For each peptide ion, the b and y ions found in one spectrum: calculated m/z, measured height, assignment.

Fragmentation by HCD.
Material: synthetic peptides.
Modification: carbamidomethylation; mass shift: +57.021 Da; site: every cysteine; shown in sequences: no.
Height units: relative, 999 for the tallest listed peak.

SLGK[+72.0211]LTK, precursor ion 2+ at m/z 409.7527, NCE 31
mz=618.382 int=999 = y5
mz=201.123 int=215 = b2
mz=258.145 int=139 = b3
mz=248.160 int=118 = y2
mz=361.245 int=86 = y3
mz=147.113 int=76 = y1
mz=366.237 int=57 = y6++
mz=731.466 int=40 = y6
mz=561.361 int=39 = y4
mz=309.695 int=12 = y5++
mz=458.261 int=6 = b4
mz=672.393 int=5 = b6
mz=281.184 int=2 = y4++

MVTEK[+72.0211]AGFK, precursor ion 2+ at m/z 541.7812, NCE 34
mz=852.446 int=999 = y7
mz=622.356 int=215 = y5
mz=422.240 int=204 = y4
mz=147.113 int=185 = y1
mz=951.515 int=174 = y8
mz=231.116 int=173 = b2
mz=351.203 int=156 = y3
mz=751.398 int=144 = y6
mz=294.181 int=61 = y2
mz=332.164 int=22 = b3
mz=395.194 int=20 = b7++
mz=426.727 int=14 = y7++

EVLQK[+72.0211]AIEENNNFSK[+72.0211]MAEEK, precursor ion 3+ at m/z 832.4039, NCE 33
mz=894.424 int=999 = y7
mz=607.276 int=562 = y5
mz=476.235 int=526 = y4
mz=1041.492 int=472 = y8
mz=229.118 int=466 = b2
mz=147.113 int=442 = y1
mz=807.392 int=370 = y6
mz=276.155 int=321 = y2
mz=741.414 int=297 = b6
mz=1155.535 int=249 = y9
mz=405.198 int=239 = y3
mz=670.377 int=160 = b5
mz=470.261 int=142 = b4
mz=854.498 int=141 = b7
mz=1010.488 int=134 = b16++
mz=1269.578 int=115 = y10
mz=983.541 int=94 = b8
mz=203.103 int=91 = y3++
mz=342.202 int=90 = b3
mz=1112.583 int=68 = b9
mz=1641.706 int=51 = y13
mz=447.715 int=42 = y7++
mz=521.250 int=36 = y8++
mz=1512.663 int=35 = y12
mz=335.692 int=29 = b5++

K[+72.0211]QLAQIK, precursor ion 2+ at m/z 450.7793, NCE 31
mz=572.377 int=999 = y5
mz=329.182 int=561 = b2
mz=147.113 int=468 = y1
mz=459.293 int=363 = y4
mz=700.435 int=330 = y6
mz=260.197 int=282 = y2
mz=442.266 int=282 = b3
mz=388.255 int=120 = y3
mz=513.303 int=116 = b4
mz=641.362 int=107 = b5
mz=754.446 int=18 = b6
mz=257.155 int=12 = b4++
mz=321.184 int=11 = b5++
mz=230.150 int=1 = y4++

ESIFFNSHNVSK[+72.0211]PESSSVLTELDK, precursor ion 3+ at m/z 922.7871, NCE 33
mz=1304.658 int=999 = y12
mz=1078.563 int=472 = y10
mz=147.113 int=360 = y1
mz=1175.548 int=335 = b10
mz=718.398 int=274 = y6
mz=1262.580 int=259 = b11
mz=605.314 int=243 = y5
mz=652.833 int=222 = y12++
mz=1207.605 int=173 = y11
mz=330.166 int=164 = b3
mz=217.082 int=162 = b2
mz=375.224 int=154 = y3
mz=991.531 int=152 = y9
mz=817.467 int=147 = y7
mz=904.499 int=146 = y8
mz=604.306 int=115 = y11++
mz=262.140 int=111 = y2
mz=1462.696 int=102 = b12
mz=1076.480 int=101 = b9
mz=962.437 int=88 = b8
mz=1145.563 int=81 = y20++

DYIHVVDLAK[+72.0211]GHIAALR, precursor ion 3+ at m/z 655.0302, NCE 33
mz=737.442 int=999 = y7
mz=175.119 int=912 = y1
mz=430.277 int=639 = y4
mz=543.361 int=583 = y5
mz=668.391 int=568 = y12++
mz=937.558 int=507 = y8
mz=279.098 int=484 = b2
mz=529.241 int=475 = b4
mz=1335.774 int=326 = y12
mz=786.454 int=321 = y14++
mz=561.343 int=313 = y10++
mz=1008.595 int=304 = y9
mz=628.309 int=293 = b5
mz=680.420 int=291 = y6
mz=717.925 int=272 = y13++
mz=340.714 int=245 = y6++
mz=618.857 int=231 = y11++
mz=1236.706 int=222 = y11
mz=842.404 int=216 = b7
mz=469.283 int=174 = y8++
mz=359.240 int=174 = y3
mz=288.203 int=168 = y2
mz=1026.526 int=164 = b9
mz=727.377 int=148 = b6
mz=955.488 int=141 = b8
mz=1121.679 int=110 = y10
mz=504.801 int=103 = y9++

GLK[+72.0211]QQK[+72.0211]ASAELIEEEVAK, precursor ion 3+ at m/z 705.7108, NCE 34
mz=704.346 int=999 = y6
mz=817.430 int=932 = y7
mz=930.514 int=547 = y8
mz=371.229 int=477 = b3
mz=218.150 int=376 = y2
mz=575.304 int=367 = y5
mz=414.235 int=352 = b6++
mz=1217.626 int=325 = y11
mz=1059.557 int=316 = y9
mz=147.113 int=276 = y1
mz=627.346 int=254 = b5
mz=317.218 int=217 = y3
mz=446.261 int=216 = y4
mz=827.462 int=197 = b6
mz=1130.594 int=180 = y10
mz=499.287 int=163 = b4
mz=171.113 int=159 = b2
mz=898.499 int=150 = b7
mz=1185.611 int=144 = b10
mz=1288.663 int=135 = y12
mz=314.177 int=87 = b5++
mz=985.531 int=73 = b8
mz=706.393 int=70 = b12++
mz=493.269 int=68 = b8++
mz=1298.695 int=61 = b11
mz=1056.568 int=54 = b9
mz=449.753 int=35 = b7++
mz=288.155 int=26 = y5++

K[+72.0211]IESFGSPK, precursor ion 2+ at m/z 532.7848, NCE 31
mz=751.362 int=999 = y7
mz=244.166 int=507 = y2
mz=147.113 int=445 = y1
mz=864.446 int=255 = y8
mz=314.207 int=227 = b2
mz=622.320 int=222 = y6
mz=535.287 int=113 = y5
mz=443.250 int=107 = b3
mz=821.404 int=85 = b7
mz=331.198 int=80 = y3
mz=388.219 int=78 = y4
mz=311.663 int=17 = y6++
mz=530.282 int=16 = b4
mz=677.350 int=13 = b5
mz=376.185 int=12 = y7++
mz=918.457 int=11 = b8
mz=432.727 int=8 = y8++

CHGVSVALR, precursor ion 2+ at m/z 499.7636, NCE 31
mz=701.430 int=999 = y7
mz=298.097 int=604 = b2
mz=419.748 int=451 = y8++
mz=175.119 int=289 = y1
mz=545.341 int=245 = y5
mz=355.118 int=151 = b3
mz=644.409 int=115 = y6
mz=359.240 int=65 = y3
mz=454.187 int=65 = b4
mz=711.324 int=42 = b7
mz=288.203 int=39 = y2
mz=458.309 int=37 = y4
mz=838.489 int=31 = y8
mz=824.408 int=19 = b8
mz=356.166 int=14 = b7++
mz=320.647 int=9 = b6++
mz=640.287 int=4 = b6

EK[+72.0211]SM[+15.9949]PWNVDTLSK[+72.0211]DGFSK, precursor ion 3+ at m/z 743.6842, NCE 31
mz=147.113 int=999 = y1
mz=840.410 int=821 = y7
mz=553.262 int=428 = y5
mz=330.166 int=361 = b2
mz=564.233 int=254 = b4
mz=530.742 int=203 = b8++
mz=1268.637 int=192 = y11
mz=438.235 int=181 = y4
mz=691.844 int=162 = y12++
mz=753.378 int=151 = y6
mz=1169.568 int=144 = y10
mz=424.186 int=144 = b6++
mz=417.198 int=141 = b3
mz=477.251 int=136 = y8++
mz=234.145 int=127 = y2
mz=420.709 int=106 = y7++
mz=1382.680 int=104 = y12
mz=695.321 int=102 = b11++
mz=1054.542 int=97 = y9
mz=953.494 int=74 = y8
mz=998.454 int=51 = b16++
mz=381.213 int=49 = y3
mz=961.408 int=45 = b7
mz=847.365 int=35 = b6
mz=585.288 int=17 = y10++